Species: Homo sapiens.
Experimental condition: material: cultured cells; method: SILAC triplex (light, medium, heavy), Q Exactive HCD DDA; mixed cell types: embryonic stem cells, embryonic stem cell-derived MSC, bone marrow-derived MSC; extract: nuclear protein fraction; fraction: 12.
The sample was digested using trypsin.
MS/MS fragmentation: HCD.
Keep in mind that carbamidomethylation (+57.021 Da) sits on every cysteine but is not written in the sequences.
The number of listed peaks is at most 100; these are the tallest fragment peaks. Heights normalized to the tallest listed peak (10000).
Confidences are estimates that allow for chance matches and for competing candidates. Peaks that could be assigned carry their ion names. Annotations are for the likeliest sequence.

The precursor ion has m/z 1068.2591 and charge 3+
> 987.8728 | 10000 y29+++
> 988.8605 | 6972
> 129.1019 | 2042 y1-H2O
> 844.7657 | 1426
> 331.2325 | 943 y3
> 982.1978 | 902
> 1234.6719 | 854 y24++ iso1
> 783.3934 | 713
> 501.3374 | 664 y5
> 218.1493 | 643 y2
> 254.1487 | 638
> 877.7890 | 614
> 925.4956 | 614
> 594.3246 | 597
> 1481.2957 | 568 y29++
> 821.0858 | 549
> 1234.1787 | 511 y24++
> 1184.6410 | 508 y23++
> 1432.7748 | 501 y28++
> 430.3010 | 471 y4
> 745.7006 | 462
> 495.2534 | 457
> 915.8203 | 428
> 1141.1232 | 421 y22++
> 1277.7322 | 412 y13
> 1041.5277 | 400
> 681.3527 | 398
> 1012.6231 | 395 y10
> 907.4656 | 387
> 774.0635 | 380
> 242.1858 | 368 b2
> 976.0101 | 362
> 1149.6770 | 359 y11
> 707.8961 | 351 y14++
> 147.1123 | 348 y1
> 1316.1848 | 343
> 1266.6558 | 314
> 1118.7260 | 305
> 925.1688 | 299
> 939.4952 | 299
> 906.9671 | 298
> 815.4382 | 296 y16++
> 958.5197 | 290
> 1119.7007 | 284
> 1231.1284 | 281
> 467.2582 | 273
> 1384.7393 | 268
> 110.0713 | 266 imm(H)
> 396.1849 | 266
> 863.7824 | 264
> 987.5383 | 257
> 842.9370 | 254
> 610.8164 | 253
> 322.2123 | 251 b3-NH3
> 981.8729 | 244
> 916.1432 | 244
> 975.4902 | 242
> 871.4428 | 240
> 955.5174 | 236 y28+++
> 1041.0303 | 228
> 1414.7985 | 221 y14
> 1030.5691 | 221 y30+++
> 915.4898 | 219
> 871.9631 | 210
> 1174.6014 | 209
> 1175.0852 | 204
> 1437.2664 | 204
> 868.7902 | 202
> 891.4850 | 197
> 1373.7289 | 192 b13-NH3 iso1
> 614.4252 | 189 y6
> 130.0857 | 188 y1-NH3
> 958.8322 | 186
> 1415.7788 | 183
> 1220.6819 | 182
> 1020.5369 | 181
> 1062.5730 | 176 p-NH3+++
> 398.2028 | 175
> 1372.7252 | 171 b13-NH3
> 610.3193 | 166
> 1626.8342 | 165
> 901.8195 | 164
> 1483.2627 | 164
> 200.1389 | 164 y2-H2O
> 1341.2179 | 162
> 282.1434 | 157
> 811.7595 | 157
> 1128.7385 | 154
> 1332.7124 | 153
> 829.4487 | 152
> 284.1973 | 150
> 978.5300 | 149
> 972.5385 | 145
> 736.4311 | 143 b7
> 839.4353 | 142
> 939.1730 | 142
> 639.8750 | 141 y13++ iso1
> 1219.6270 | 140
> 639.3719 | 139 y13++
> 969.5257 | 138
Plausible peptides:
1. LKPPSNVVSPLEQALSQHGAHGNNLIAVLAK (high)
Chemical formula: C142H236N42O42; Share of listed intensity explained: 46%; From protein: Nucleoporin NUP188 (NUP188, Q5SRE5); Protein's organism: Homo sapiens; Neutral mass: 3201.755 Da